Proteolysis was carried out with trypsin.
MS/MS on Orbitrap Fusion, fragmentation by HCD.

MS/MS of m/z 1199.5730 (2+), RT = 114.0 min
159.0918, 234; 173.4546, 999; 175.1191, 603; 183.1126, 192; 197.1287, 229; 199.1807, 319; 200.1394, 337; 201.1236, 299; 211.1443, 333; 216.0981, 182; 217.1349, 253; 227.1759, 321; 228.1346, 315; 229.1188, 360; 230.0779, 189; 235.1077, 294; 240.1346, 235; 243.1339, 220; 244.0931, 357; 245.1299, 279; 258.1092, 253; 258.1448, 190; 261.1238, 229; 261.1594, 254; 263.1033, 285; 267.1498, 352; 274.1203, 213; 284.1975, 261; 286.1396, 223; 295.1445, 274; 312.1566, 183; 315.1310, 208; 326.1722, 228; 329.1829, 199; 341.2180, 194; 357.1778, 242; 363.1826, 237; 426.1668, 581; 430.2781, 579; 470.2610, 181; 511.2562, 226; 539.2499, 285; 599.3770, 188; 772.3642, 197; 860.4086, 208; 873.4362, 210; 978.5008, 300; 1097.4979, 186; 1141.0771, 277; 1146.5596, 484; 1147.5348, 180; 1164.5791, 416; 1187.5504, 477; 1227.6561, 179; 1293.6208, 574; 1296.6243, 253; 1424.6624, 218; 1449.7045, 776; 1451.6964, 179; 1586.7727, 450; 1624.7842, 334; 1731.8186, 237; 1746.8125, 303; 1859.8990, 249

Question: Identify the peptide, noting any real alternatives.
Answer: FDYIIC(+57.02)HGVFSWVNEEVQR [0.99]

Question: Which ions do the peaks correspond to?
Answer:
175.1191: y1 +R
873.4362: y7
1146.5596: y9 +SW
1293.6208: y10 +F
1449.7045: y12 +GV
1586.7727: y13 +H
1746.8125: y14 +C(+57.02)
1859.8990: y15 +I
263.1033: b2 +FD
426.1668: b3 +Y
539.2499: b4 +I
1624.7842: b13
235.1077: a2
511.2562: a4
357.1778: internal EVQ
159.0918: immonium W

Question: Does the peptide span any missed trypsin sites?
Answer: Count: 0.

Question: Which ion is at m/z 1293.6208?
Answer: At m/z 1293.6208 the ion is y10, which denotes the last 10 residues (FSWVNEEVQR), charge 1+.

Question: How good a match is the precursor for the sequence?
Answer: Theoretical m/z = 1199.5679, thus error = +4.3 ppm.

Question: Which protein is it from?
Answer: Methyltransferase domain protein (HMPREF0397_0624, D5RBN9), residues 119 to 137.